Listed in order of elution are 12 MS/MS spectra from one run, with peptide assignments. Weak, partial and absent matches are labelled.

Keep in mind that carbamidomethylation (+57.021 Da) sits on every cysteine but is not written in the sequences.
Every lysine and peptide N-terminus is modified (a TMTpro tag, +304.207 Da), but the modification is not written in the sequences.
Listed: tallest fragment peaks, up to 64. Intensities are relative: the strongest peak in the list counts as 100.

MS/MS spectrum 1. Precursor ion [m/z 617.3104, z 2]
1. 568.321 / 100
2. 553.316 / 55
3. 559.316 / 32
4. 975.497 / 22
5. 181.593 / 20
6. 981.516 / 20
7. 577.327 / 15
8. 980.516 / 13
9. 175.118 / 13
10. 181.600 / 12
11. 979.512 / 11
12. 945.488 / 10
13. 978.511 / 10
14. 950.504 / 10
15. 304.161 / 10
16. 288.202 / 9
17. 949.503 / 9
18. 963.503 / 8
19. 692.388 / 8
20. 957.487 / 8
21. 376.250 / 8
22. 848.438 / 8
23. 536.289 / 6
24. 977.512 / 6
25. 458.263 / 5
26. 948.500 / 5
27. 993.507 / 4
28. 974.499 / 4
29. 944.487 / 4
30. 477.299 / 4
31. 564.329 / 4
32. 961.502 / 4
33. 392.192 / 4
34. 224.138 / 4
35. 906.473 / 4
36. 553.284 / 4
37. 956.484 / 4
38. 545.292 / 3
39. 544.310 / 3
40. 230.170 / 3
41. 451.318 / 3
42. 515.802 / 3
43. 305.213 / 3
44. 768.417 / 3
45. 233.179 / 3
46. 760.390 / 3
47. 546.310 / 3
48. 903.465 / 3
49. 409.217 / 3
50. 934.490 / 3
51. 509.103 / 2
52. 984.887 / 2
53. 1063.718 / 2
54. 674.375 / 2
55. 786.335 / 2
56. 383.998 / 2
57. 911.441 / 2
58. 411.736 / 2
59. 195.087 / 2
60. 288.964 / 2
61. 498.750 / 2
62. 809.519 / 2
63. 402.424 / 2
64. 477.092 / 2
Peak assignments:
| m/z | ion |
|---|---|
| 175.118 | y1+ |
| 288.202 | y2+ |
| 376.250 | b1+ |
| 477.299 | b2+ |
| 564.329 | b3+ |
| 692.388 | b4+ |
| 760.390 | y7-H3PO4+ |
| 674.375 | b4-H2O+ |
| 848.438 | b6-H3PO4+ |
| 568.321 | parent-H3PO4++ |
| 305.213 | tag ion |
Possible identities:
* ATSQSS[+79.9663]IR [65%]
* ATSQS[+79.9663]SIR [35%]
The peaks do not settle the modification site.

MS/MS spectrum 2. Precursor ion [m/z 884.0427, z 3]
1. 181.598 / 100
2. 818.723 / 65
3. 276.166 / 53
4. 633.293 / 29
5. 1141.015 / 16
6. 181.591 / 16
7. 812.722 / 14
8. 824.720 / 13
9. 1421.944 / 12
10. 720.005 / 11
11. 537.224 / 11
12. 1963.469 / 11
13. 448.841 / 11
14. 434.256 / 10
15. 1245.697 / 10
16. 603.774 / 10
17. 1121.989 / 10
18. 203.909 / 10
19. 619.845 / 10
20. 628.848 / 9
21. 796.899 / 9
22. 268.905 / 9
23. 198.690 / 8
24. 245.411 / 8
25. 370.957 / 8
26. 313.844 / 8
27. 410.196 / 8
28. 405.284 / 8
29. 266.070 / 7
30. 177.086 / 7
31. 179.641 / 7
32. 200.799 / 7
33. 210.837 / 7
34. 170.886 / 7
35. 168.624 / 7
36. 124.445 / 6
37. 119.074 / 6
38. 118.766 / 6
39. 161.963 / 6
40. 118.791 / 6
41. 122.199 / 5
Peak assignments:
| m/z | ion |
|---|---|
| 276.166 | y2+ |
| 633.293 | y6+ |
| 434.256 | b1+ |
| 619.845 | b5++ |
Possible identities:
* EEENKSS[+79.9663]S[+79.9663]EGGDAGNDTR [25%]
* EEENKS[+79.9663]S[+79.9663]SEGGDAGNDTR [20%]
* EEENKS[+79.9663]SS[+79.9663]EGGDAGNDTR [15%]
* none of these [40%]
The peaks do not settle the modification site.

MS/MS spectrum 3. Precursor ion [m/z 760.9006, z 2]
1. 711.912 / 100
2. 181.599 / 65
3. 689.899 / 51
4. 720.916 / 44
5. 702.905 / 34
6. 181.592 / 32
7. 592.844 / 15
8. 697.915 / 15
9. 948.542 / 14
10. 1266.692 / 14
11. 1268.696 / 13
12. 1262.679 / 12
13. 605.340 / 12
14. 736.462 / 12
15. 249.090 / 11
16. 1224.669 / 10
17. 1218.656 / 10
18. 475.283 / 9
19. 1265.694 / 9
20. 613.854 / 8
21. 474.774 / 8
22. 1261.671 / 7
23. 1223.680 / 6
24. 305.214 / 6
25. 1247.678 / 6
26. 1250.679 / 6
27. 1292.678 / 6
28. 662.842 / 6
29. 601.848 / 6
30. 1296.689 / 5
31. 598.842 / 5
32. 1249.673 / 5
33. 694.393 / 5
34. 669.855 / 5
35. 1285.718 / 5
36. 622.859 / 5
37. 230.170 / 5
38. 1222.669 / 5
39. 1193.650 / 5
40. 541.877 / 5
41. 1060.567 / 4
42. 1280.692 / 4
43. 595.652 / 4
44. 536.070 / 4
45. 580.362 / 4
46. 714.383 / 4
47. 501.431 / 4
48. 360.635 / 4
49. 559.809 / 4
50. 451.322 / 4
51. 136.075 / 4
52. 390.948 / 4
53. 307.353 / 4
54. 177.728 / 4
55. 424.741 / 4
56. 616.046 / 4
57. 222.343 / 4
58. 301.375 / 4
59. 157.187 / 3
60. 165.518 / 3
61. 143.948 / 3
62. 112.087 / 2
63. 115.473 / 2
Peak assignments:
| m/z | ion |
|---|---|
| 451.322 | y1+ |
| 580.362 | y2+ |
| 736.462 | y3+ |
| 948.542 | y5+ |
| 474.774 | y5++ |
| 475.283 | b2-H3PO4+ |
| 711.912 | parent-H3PO4++ |
| 112.087 | imm. R-NH3 |
| 305.214 | tag ion |
Possible identities:
* TS[+79.9663]PDREK [75%]
* T[+79.9663]SPDREK [20%]
The peaks do not settle the modification site.

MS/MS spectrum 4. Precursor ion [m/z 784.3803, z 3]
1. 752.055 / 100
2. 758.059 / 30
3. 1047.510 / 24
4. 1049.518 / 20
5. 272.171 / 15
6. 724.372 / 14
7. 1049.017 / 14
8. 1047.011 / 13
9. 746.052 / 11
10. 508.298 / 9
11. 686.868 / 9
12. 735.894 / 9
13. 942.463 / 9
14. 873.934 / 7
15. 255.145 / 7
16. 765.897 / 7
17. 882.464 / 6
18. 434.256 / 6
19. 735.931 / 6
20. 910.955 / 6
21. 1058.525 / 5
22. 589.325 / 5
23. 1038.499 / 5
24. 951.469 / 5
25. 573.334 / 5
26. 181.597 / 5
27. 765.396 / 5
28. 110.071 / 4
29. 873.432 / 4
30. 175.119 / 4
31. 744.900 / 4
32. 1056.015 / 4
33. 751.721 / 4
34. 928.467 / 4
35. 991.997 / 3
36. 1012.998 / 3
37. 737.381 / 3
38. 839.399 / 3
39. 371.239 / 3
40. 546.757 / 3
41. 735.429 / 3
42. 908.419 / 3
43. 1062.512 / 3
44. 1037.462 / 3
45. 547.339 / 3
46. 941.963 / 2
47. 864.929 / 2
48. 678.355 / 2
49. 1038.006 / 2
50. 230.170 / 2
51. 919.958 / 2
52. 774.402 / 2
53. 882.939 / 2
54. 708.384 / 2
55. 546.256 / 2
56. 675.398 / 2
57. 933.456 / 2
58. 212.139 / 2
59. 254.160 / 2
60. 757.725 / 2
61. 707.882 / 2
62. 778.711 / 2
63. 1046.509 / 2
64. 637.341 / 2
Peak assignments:
| m/z | ion |
|---|---|
| 175.119 | y1+ |
| 272.171 | y2+ |
| 371.239 | y3+ |
| 508.298 | y4+ |
| 637.341 | y5+ |
| 724.372 | y6+ |
| 839.399 | y7+ |
| 434.256 | b1+ |
| 547.339 | b2+ |
| 675.398 | b3+ |
| 254.160 | y2-H2O+ |
| 255.145 | y2-NH3+ |
| 908.419 | y8-H3PO4+ |
| 1037.462 | y9-H3PO4+ |
| 707.882 | b10-H3PO4++ |
| 765.396 | b11-H3PO4++ |
| 873.432 | b13-H3PO4++ |
| 941.963 | b14-H3PO4++ |
| 751.721 | parent-H3PO4+++ |
| 778.711 | parent-NH3+++ |
| 110.071 | imm. H |
| 708.384 | b10-H3PO4++ 13C |
| 765.897 | b11-H3PO4++ 13C |
| 873.934 | b13-H3PO4++ 13C |
Possible identities:
* EIQNGTLRES[+79.9663]DSEHVPR [95%]
Mass error: -2.1 ppm

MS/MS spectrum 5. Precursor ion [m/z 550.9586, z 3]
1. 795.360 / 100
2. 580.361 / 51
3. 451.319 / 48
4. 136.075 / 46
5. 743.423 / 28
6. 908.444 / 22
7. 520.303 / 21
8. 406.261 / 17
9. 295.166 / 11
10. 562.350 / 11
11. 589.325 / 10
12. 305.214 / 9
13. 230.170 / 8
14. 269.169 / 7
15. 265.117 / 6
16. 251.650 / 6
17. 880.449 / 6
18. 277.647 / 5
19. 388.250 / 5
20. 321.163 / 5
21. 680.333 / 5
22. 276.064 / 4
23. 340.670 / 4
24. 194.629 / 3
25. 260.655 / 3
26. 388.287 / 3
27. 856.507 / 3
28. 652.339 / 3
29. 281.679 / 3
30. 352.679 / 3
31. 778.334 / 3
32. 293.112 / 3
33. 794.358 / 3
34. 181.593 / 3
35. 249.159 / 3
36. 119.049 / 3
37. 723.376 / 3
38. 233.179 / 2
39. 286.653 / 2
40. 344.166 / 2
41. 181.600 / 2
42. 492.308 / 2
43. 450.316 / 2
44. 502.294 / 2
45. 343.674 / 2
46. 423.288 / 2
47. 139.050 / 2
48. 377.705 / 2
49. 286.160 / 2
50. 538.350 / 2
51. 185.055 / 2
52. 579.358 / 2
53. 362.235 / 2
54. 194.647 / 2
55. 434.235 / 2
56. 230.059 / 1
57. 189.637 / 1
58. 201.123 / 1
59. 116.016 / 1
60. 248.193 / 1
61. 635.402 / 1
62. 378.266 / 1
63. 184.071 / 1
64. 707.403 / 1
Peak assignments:
| m/z | ion |
|---|---|
| 451.319 | y1+ |
| 580.361 | y2+ |
| 743.423 | y3+ |
| 856.507 | y4+ |
| 406.261 | b1+ |
| 520.303 | b2+ |
| 680.333 | b3+ |
| 795.360 | b4+ |
| 908.444 | b5+ |
| 562.350 | y2-H2O+ |
| 281.679 | y2-H2O++ |
| 502.294 | b2-H2O+ |
| 778.334 | b4-NH3+ |
| 378.266 | a1+ |
| 492.308 | a2+ |
| 652.339 | a3+ |
| 880.449 | a5+ |
| 265.117 | internal YE-CO |
| 276.064 | internal CD |
| 293.112 | internal YE |
| 136.075 | imm. Y |
| 305.214 | tag ion |
Possible identities:
* TNCDLYEK [99%]
Mass error: -2.4 ppm

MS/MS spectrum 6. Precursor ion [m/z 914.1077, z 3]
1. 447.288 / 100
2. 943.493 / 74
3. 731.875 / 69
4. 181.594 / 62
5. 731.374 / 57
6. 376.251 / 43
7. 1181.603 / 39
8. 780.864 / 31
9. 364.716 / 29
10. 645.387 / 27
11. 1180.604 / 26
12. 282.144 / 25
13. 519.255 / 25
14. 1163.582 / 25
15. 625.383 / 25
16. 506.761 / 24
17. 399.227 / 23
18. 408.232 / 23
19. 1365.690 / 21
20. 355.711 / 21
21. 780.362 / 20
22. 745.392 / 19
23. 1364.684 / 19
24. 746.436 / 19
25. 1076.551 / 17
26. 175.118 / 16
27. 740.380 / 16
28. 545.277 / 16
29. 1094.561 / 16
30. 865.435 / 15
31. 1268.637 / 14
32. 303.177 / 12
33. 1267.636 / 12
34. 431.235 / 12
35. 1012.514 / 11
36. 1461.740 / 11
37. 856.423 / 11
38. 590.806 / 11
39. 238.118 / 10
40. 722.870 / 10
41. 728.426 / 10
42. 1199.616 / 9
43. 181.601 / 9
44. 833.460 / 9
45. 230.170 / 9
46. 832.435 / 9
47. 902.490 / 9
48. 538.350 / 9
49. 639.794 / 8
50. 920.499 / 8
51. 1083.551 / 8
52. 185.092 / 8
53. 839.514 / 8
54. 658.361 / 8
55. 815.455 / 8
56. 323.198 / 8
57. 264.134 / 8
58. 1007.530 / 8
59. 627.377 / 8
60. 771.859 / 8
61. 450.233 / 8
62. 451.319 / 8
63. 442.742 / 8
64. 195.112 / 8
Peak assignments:
| m/z | ion |
|---|---|
| 175.118 | y1+ |
| 303.177 | y3+ |
| 431.235 | y4+ |
| 545.277 | y5+ |
| 658.361 | y6+ |
| 745.392 | y7+ |
| 943.493 | y9+ |
| 639.794 | y12++ |
| 780.362 | y15++ |
| 376.251 | b1+ |
| 447.288 | b2+ |
| 645.387 | b4+ |
| 746.436 | b5+ |
| 833.460 | b6+ |
| 920.499 | b7+ |
| 1007.530 | b8+ |
| 1094.561 | b9+ |
| 1181.603 | b10+ |
| 1012.514 | y10-H3PO4+ |
| 506.761 | y10-H3PO4++ |
| 1083.551 | y11-H3PO4+ |
| 1180.604 | y12-H3PO4+ |
| 590.806 | y12-H3PO4++ |
| 1267.636 | y13-H3PO4+ |
| 1364.684 | y14-H3PO4+ |
| 1461.740 | y15-H3PO4+ |
| 731.374 | y15-H3PO4++ |
| 627.377 | b4-H2O+ |
| 728.426 | b5-H2O+ |
| 815.455 | b6-H2O+ |
| 902.490 | b7-H2O+ |
| 1076.551 | b9-H2O+ |
| 1163.582 | b10-H2O+ |
| 185.092 | internal SP |
| 195.112 | internal PP |
| 264.134 | internal SPP-H2O |
| 282.144 | internal SPP |
| 450.233 | internal PPSPA |
| 731.875 | y15-H3PO4++ 13C |
| 780.864 | y15++ 13C |
| 1268.637 | y13-H3PO4+ 13C |
| 1365.690 | y14-H3PO4+ 13C |
Possible identities:
* AAPTTSSSSSPPSPAS[+79.9663]PTSLNQGAR [99%]
Mass error: -0.9 ppm

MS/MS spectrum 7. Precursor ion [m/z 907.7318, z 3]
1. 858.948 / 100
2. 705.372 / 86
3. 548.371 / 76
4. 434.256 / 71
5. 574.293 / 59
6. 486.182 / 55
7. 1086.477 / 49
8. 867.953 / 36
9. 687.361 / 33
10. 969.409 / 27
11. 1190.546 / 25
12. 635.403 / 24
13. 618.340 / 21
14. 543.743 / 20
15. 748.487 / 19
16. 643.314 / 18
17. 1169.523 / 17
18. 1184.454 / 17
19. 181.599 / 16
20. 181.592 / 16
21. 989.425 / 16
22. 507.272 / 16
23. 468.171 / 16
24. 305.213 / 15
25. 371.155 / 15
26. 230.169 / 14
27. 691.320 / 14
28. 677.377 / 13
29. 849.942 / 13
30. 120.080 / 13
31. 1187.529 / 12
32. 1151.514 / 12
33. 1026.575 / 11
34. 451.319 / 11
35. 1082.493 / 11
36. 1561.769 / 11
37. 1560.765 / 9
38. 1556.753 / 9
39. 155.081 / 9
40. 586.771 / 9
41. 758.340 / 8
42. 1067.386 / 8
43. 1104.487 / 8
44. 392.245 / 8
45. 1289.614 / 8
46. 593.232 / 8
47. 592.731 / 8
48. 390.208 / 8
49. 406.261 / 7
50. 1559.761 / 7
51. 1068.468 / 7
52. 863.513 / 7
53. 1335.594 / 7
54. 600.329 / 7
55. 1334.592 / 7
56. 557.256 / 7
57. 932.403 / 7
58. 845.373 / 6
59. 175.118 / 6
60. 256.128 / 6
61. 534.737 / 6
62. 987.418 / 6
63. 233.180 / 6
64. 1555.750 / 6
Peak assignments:
| m/z | ion |
|---|---|
| 175.118 | y1+ |
| 390.208 | y3+ |
| 574.293 | y5+ |
| 1184.454 | y11+ |
| 592.731 | y11++ |
| 434.256 | b1+ |
| 618.340 | b3+ |
| 705.372 | b4+ |
| 1190.546 | b9+ |
| 1289.614 | b10+ |
| 643.314 | y6-H3PO4+ |
| 758.340 | y7-H3PO4+ |
| 845.373 | y8-H3PO4+ |
| 932.403 | y9-H3PO4+ |
| 989.425 | y10-H3PO4+ |
| 1086.477 | y11-H3PO4+ |
| 543.743 | y11-H3PO4++ |
| 1187.529 | y12-H3PO4+ |
| 1334.592 | y13-H3PO4+ |
| 600.329 | b3-H2O+ |
| 687.361 | b4-H2O+ |
| 406.261 | a1+ |
| 677.377 | a4+ |
| 155.081 | internal PG |
| 256.128 | internal PGT |
| 371.155 | internal PGTD |
| 486.182 | internal PGTDD |
| 120.080 | imm. F |
| 305.213 | tag ion |
| 593.232 | y11++ 13C |
| 1335.594 | y13-H3PO4+ 13C |
Possible identities:
* EPSSPGTDDVFTPGSSDS[+79.9663]PSSQR [99%]
Mass error: -1.4 ppm

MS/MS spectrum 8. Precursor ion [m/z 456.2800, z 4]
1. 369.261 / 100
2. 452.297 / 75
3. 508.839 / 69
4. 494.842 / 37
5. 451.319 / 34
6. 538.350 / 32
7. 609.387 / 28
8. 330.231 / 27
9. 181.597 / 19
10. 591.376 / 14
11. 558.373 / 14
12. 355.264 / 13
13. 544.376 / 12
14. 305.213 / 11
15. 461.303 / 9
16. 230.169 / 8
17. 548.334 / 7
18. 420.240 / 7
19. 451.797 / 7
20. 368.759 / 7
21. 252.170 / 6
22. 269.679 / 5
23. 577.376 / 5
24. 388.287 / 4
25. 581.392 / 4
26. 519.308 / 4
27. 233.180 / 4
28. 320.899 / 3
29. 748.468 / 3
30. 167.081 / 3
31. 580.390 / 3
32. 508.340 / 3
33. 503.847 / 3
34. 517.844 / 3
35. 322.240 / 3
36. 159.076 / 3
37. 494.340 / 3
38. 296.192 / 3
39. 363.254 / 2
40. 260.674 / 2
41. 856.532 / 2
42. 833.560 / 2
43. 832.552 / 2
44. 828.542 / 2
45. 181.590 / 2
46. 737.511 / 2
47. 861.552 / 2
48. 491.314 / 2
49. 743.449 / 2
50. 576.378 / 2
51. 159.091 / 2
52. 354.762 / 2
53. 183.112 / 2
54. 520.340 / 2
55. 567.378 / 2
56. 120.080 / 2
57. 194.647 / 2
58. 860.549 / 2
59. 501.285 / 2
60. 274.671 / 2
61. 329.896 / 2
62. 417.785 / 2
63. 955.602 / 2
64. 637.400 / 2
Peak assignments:
| m/z | ion |
|---|---|
| 451.319 | y1+ |
| 538.350 | y2+ |
| 269.679 | y2++ |
| 609.387 | y3+ |
| 737.511 | b1+ |
| 369.261 | b1++ |
| 417.785 | b2++ |
| 501.285 | b3++ |
| 520.340 | y2-H2O+ |
| 260.674 | y2-H2O++ |
| 591.376 | y3-H2O+ |
| 296.192 | y3-H2O++ |
| 452.297 | b3-H3PO4++ |
| 508.839 | b4-H3PO4++ |
| 558.373 | b5-H3PO4++ |
| 159.076 | internal AS |
| 305.213 | tag ion |
Possible identities:
* KPS[+79.9663]LVASK [99%]
Mass error: -2.1 ppm

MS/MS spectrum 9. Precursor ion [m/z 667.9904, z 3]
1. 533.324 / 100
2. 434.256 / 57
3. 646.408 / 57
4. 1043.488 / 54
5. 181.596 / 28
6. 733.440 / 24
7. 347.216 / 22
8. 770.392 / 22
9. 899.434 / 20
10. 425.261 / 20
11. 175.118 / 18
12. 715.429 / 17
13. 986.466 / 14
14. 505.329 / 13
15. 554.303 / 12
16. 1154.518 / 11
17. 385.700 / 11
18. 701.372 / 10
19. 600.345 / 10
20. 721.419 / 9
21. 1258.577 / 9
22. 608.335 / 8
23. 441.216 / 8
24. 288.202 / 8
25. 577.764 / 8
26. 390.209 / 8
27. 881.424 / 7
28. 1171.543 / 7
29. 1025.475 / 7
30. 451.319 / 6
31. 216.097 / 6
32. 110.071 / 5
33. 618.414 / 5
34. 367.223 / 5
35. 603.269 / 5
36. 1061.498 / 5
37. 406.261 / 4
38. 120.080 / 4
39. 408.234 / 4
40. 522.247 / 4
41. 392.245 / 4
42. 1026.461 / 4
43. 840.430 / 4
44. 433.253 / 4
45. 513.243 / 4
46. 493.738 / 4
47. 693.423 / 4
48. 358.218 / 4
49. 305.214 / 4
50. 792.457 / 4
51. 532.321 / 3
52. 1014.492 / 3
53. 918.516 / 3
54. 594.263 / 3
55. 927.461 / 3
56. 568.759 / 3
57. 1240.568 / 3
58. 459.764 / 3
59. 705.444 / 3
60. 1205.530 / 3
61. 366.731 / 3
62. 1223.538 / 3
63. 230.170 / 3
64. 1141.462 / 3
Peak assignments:
| m/z | ion |
|---|---|
| 175.118 | y1+ |
| 288.202 | y2+ |
| 425.261 | y3+ |
| 554.303 | y4+ |
| 701.372 | y5+ |
| 1141.462 | y9+ |
| 434.256 | b1+ |
| 533.324 | b2+ |
| 646.408 | b3+ |
| 733.440 | b4+ |
| 918.516 | b6+ |
| 408.234 | y3-NH3+ |
| 770.392 | y6-H3PO4+ |
| 385.700 | y6-H3PO4++ |
| 899.434 | y7-H3PO4+ |
| 986.466 | y8-H3PO4+ |
| 493.738 | y8-H3PO4++ |
| 1043.488 | y9-H3PO4+ |
| 522.247 | y9-H3PO4++ |
| 1171.543 | y10-H3PO4+ |
| 1258.577 | y11-H3PO4+ |
| 715.429 | b4-H2O+ |
| 406.261 | a1+ |
| 505.329 | a2+ |
| 618.414 | a3+ |
| 705.444 | a4+ |
| 216.097 | internal SQ |
| 110.071 | imm. H |
| 120.080 | imm. F |
| 305.214 | tag ion |
Possible identities:
* EVLSQGSES[+79.9663]FEHIR [99%]
Mass error: -1.8 ppm

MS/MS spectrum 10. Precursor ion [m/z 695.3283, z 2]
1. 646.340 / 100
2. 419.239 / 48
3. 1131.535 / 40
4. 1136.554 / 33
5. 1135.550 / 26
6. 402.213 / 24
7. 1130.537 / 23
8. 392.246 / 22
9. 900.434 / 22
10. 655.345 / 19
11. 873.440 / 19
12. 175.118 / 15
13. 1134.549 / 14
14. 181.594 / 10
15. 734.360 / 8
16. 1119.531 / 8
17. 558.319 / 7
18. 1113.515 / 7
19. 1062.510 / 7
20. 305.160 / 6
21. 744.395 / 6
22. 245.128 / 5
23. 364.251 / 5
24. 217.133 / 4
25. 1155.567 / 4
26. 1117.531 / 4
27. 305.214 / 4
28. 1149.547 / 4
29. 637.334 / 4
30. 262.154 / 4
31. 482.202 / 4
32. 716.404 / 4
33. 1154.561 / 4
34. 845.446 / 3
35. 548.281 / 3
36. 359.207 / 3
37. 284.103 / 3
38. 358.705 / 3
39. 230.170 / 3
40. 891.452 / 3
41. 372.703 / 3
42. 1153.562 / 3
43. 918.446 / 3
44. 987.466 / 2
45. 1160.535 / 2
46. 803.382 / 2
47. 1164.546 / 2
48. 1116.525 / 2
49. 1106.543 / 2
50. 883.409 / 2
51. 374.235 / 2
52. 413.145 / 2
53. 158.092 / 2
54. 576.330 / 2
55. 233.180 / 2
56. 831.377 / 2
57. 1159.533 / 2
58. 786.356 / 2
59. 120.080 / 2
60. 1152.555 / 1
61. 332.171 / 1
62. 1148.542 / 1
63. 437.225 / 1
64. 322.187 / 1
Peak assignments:
| m/z | ion |
|---|---|
| 175.118 | y1+ |
| 322.187 | y2+ |
| 419.239 | y3+ |
| 548.281 | y4+ |
| 734.360 | y5+ |
| 392.246 | b1+ |
| 158.092 | y1-NH3+ |
| 305.160 | y2-NH3+ |
| 402.213 | y3-NH3+ |
| 803.382 | y6-H3PO4+ |
| 900.434 | y7-H3PO4+ |
| 558.319 | b3-H3PO4+ |
| 744.395 | b4-H3PO4+ |
| 873.440 | b5-H3PO4+ |
| 364.251 | a1+ |
| 646.340 | parent-H3PO4++ |
| 217.133 | internal PF-CO |
| 245.128 | internal PF |
| 120.080 | imm. F |
| 305.214 | tag ion |
Possible identities:
* SPS[+79.9663]WEPFR [90%]
* S[+79.9663]PSWEPFR [5%]
The peaks do not settle the modification site.
Mass error: -2.2 ppm

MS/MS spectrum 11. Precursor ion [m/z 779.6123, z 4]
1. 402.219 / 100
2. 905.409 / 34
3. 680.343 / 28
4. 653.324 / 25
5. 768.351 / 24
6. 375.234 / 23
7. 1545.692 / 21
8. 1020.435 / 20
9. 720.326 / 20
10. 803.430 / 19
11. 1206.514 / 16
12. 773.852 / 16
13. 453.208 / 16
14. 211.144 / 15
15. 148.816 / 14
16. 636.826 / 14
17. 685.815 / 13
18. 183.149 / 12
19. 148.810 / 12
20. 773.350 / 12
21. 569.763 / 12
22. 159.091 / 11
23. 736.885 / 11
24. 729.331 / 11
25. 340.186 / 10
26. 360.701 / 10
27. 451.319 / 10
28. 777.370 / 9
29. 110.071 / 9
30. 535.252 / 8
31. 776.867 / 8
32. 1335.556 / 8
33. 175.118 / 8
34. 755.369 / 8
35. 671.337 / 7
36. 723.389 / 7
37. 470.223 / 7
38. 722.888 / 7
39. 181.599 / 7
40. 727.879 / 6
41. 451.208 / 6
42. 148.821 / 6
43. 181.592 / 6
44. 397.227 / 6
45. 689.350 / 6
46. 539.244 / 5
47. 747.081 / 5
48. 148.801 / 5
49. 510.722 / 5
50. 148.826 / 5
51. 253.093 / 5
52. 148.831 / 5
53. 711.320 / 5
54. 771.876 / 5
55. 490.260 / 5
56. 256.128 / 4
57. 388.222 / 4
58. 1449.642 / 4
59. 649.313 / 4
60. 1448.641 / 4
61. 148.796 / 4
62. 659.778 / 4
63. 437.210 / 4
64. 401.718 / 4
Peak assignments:
| m/z | ion |
|---|---|
| 175.118 | y1+ |
| 375.234 | y3+ |
| 490.260 | y4+ |
| 653.324 | y5+ |
| 768.351 | y6+ |
| 905.409 | y7+ |
| 453.208 | y7++ |
| 1020.435 | y8+ |
| 510.722 | y8++ |
| 1206.514 | y9+ |
| 1335.556 | y10+ |
| 1448.641 | y11+ |
| 1545.692 | y12+ |
| 773.350 | y12++ |
| 360.701 | b4++ |
| 451.208 | b5++ |
| 535.252 | b7++ |
| 685.815 | b10++ |
| 729.331 | b11++ |
| 803.430 | b5-H3PO4+ |
| 402.219 | b5-H3PO4++ |
| 569.763 | b8-H2O++ |
| 636.826 | b10-H3PO4++ |
| 680.343 | b11-H3PO4++ |
| 720.326 | b11-H2O++ |
| 736.885 | b12-H3PO4++ |
| 776.867 | b12-H2O++ |
| 183.149 | internal IP-CO |
| 211.144 | internal IP |
| 253.093 | internal DH |
| 256.128 | internal PAS |
| 340.186 | internal PLE |
| 470.223 | internal PASVD |
| 110.071 | imm. H |
| 159.091 | imm. W |
| 773.852 | y12++ 13C |
| 777.370 | b12-H2O++ 13C |
| 1449.642 | y11+ 13C |
Possible identities:
* SGRDT[+79.9663]PASVDSIPLEWDHDYDLSR [95%]
Mass error: -1.8 ppm

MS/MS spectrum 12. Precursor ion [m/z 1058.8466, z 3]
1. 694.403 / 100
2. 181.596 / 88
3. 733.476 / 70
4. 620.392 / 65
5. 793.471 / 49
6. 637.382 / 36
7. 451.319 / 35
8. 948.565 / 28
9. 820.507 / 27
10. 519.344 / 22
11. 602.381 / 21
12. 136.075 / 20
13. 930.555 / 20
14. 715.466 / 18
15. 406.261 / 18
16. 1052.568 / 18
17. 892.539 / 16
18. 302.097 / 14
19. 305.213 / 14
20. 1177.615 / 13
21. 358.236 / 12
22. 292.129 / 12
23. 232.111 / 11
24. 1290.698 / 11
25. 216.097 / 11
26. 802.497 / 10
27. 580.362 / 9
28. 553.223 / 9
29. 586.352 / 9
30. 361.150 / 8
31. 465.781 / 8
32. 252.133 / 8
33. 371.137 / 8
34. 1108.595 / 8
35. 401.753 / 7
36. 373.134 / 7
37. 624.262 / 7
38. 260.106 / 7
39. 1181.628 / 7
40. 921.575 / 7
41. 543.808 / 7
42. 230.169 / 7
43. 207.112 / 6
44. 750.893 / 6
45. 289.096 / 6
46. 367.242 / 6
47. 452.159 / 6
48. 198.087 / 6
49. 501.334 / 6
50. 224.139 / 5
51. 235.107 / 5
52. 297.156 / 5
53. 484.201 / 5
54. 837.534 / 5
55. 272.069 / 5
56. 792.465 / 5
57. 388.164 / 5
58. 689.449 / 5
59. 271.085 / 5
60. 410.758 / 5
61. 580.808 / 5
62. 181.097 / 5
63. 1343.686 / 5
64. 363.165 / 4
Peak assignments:
| m/z | ion |
|---|---|
| 451.319 | y1+ |
| 580.362 | y2+ |
| 637.382 | y3+ |
| 694.403 | y4+ |
| 793.471 | y5+ |
| 892.539 | y6+ |
| 1052.568 | y7+ |
| 1343.686 | y9+ |
| 406.261 | b1+ |
| 519.344 | b2+ |
| 620.392 | b3+ |
| 733.476 | b4+ |
| 820.507 | b5+ |
| 948.565 | b6+ |
| 1108.595 | b7+ |
| 501.334 | b2-H2O+ |
| 602.381 | b3-H2O+ |
| 715.466 | b4-H2O+ |
| 802.497 | b5-H2O+ |
| 930.555 | b6-H2O+ |
| 1177.615 | b8-H3PO4+ |
| 1290.698 | b9-H3PO4+ |
| 198.087 | internal SQ-H2O |
| 207.112 | internal AY-CO |
| 216.097 | internal SQ |
| 232.111 | internal CV-CO |
| 235.107 | internal AY |
| 260.106 | internal CV |
| 289.096 | internal QC |
| 292.129 | internal YQ |
| 302.097 | internal ADD |
| 363.165 | internal AYQ |
| 373.134 | internal ADDA |
| 388.164 | internal QCV |
| 452.159 | internal YQC |
| 136.075 | imm. Y |
| 305.213 | tag ion |
Possible identities:
* TLTISQCS[+79.9663]LADDAAYQCVVGGEK [99%]
Mass error: -2.9 ppm

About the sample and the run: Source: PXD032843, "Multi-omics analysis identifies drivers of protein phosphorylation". Source species: Mus musculus. Conditions of this sample: strain: Collaborative Cross strains (mixed in multiplex); material: heart; treatment: fasted 6 hours; extract: Fe-NTA phosphopeptide enrichment; multiplexed samples: male and female mice of 58 Collaborative Cross strains plus pooled reference. Peptides were produced with trypsin as the protease. The spectra were recorded with HCD fragmentation.